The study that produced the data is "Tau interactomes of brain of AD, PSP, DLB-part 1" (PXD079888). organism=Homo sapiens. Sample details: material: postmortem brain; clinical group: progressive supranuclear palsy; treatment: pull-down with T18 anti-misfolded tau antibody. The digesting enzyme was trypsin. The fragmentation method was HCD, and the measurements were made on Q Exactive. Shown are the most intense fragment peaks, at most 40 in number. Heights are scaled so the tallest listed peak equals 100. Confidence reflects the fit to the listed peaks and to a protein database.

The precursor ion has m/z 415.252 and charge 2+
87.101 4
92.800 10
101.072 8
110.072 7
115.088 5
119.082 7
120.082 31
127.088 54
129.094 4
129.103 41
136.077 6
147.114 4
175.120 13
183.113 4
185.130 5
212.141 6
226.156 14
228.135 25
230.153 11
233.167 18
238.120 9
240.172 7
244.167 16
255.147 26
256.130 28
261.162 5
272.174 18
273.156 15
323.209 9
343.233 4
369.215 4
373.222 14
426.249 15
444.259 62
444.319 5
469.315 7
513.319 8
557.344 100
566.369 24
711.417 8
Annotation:
101.072: imm(Q)
175.120: y1
212.141: b2-18
230.153: b2
255.147: y2-17
272.174: y2
513.319: y4
711.417: y6-17
Potential peptides: {"TKSLQPR": "fairly confident"}
Modified residues: none
Formula: C35H64N12O11
Monoisotopic mass: 828.4818 Da
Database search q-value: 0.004
Order not fixed by the main ion series: T1-K2, L4-Q5